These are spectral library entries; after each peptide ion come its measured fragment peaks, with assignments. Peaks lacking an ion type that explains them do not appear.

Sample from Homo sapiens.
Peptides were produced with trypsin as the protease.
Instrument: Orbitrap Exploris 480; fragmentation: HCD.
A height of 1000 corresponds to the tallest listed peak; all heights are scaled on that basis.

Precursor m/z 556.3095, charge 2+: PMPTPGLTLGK
[
• 129.102:29 (y1-H2O)
• 147.112:28 (y1)
• 171.112:143 (internal-GL)
• 199.107:186 (internal-PT)
• 201.105:727 (a2)
• 204.133:34 (y2)
• 229.099:320 (b2)
• 268.164:22 (internal-PGL)
• 317.217:29 (y3)
• 343.214:112 (y7++)
• 369.210:22 (internal-TPGL)
• 393.739:30 (y8++)
• 418.265:57 (y4)
• 442.264:201 (y9++)
• 482.297:27 (internal-PGLTL)
• 507.786:58 (y10++)
• 588.367:27 (y6)
• 667.408:34 (y7-H2O)
• 685.421:791 (y7)
• 786.470:95 (y8)
• 865.513:93 (y9-H2O)
• 883.521:1000 (y9)
• 1014.565:71 (y10)
]
Match probability: 99%

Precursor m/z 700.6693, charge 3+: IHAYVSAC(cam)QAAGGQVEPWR
[
• 133.042:305 (C(cam) immonium)
• 175.119:190 (y1)
• 251.150:218 (b2)
• 289.096:206 (internal-C(cam)Q)
• 322.184:100 (b3)
• 371.696:96 (b7++)
• 451.716:148 (b8++)
• 458.250:538 (y3)
• 485.249:134 (b4)
• 515.739:117 (b9++)
• 516.241:131 (b9++ isotope)
• 551.260:196 (b10++)
• 584.320:276 (b5)
• 587.290:375 (y4)
• 671.347:113 (b6)
• 686.358:431 (y5)
• 724.374:168 (b7-H2O)
• 742.385:367 (b7)
• 814.426:96 (y6)
• 871.434:311 (y7)
• 902.421:156 (b8)
• 928.460:1000 (y8)
• 999.499:740 (y9)
• 1070.527:240 (y10)
• 1101.519:141 (b10)
• 1172.539:93 (b11)
]
Match probability: 99%